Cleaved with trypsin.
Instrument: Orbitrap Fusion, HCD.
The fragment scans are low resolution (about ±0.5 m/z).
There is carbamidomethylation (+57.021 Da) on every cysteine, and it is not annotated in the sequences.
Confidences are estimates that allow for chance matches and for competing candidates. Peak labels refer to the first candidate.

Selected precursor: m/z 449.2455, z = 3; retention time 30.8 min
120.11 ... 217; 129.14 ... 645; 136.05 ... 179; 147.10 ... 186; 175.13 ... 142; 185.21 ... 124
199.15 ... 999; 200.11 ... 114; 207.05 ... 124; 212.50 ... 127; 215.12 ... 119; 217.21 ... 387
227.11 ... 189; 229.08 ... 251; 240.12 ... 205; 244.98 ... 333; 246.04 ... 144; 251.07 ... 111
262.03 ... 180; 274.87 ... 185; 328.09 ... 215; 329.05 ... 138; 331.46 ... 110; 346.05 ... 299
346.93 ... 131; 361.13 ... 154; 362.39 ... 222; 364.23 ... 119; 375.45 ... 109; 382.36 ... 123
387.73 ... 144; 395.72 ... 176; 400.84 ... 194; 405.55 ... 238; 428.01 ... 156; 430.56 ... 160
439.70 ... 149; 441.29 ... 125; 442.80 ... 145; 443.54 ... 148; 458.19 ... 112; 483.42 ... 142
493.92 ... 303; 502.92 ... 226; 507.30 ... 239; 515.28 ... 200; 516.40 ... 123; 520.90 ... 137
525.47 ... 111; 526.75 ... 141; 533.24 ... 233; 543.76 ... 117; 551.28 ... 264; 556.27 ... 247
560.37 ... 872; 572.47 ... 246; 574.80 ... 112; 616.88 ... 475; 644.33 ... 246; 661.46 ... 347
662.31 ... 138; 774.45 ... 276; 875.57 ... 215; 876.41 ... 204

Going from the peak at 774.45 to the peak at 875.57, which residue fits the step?
The spacing comes out at 101.12. That corresponds to threonine (T), residue mass 101.05.

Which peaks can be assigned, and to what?
y1+ +K 147.10
y4+ +EEK 533.24
y5+ +Q 661.46
y5++ 331.46
y6+ +L 774.45
y6++ 387.73
y7+ +T 875.57
y8++ +E 502.92
y9++ +D 560.37
y10++ +L 616.88
b2+ +LL 227.11
b5+ +DET 572.47
y1-H2O+ 129.14
y8-H2O++ 493.92
a2+ 199.15
p-H2O+++ 443.54
y5+ isotope 662.31

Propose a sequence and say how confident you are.
#1 LLDETLQEEKK | 0.99